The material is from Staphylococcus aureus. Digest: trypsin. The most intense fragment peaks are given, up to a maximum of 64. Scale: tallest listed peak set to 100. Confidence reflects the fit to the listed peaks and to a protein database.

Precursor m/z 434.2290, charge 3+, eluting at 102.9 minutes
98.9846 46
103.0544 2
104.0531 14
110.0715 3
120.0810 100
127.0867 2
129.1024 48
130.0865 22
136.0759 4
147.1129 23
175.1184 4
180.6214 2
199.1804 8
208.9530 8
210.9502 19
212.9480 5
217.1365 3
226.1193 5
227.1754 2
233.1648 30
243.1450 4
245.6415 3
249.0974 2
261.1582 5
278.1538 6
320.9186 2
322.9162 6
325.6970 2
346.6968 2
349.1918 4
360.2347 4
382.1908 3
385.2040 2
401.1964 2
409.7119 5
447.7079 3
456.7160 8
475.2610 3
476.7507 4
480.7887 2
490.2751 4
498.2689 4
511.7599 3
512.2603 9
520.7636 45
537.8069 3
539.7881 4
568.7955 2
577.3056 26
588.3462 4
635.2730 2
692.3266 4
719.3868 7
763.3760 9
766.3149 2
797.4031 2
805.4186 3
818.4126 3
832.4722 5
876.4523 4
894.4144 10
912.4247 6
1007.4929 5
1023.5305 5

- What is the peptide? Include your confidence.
  FLKDRYEAMK - firm, 99%

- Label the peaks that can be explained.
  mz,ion
147.1129,y1
278.1538,y2
349.1918,y3
797.4031,y6
912.4247,y7
456.7160,y7++
520.7636,y8++
577.3056,y9++
385.2040,y9+++
261.1582,b2
476.7507,b7++
1023.5305,b8
512.2603,b8++
129.1024,y1-H2O
130.0865,y1-NH3
894.4144,y7-H2O
447.7079,y7-H2O++
511.7599,y8-H2O++
568.7955,y9-NH3++
243.1450,b2-H2O
233.1648,a2
104.0531,imm M
120.0810,imm F
136.0759,imm Y